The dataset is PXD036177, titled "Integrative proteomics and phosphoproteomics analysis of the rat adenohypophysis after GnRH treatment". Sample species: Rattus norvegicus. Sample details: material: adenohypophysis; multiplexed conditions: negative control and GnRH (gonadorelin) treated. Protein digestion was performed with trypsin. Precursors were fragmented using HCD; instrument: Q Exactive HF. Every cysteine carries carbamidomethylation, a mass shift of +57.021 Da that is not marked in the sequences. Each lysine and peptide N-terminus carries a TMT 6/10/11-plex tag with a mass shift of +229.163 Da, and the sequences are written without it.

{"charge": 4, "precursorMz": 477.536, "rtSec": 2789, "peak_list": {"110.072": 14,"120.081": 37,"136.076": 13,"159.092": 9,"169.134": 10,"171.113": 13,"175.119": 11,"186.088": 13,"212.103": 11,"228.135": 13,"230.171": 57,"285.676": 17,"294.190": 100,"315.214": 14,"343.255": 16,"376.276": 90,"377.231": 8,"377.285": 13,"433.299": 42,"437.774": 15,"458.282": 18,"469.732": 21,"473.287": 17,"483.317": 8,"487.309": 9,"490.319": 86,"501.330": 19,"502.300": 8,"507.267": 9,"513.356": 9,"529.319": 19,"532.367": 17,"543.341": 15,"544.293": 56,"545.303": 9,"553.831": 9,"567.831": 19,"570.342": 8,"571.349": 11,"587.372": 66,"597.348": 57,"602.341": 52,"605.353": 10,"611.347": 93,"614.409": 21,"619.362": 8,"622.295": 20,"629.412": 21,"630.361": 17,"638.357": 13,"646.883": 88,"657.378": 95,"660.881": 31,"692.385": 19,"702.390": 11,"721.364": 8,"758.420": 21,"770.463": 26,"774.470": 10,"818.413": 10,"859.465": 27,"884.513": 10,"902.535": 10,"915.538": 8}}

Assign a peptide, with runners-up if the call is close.
LDFLRPYSVPNK
Estimated probability: 99%

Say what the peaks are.
376.276 (y1), 490.319 (y2), 587.372 (y3), 294.190 (y3 2+), 343.255 (b1), 458.282 (b2), 605.353 (b3), 437.774 (b5 2+), 567.831 (b7 2+), 611.347 (b8 2+), 660.881 (b9 2+), 570.342 (y3-NH3), 285.676 (y3-NH3 2+), 602.341 (b8-H2O 2+), 212.103 (int PN), 120.081 (F immonium), 136.076 (Y immonium), 230.171 (cleaved tag)

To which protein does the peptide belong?
Proteasome subunit beta type-7 (Psmb7, Q9JHW0), residues 226 to 237.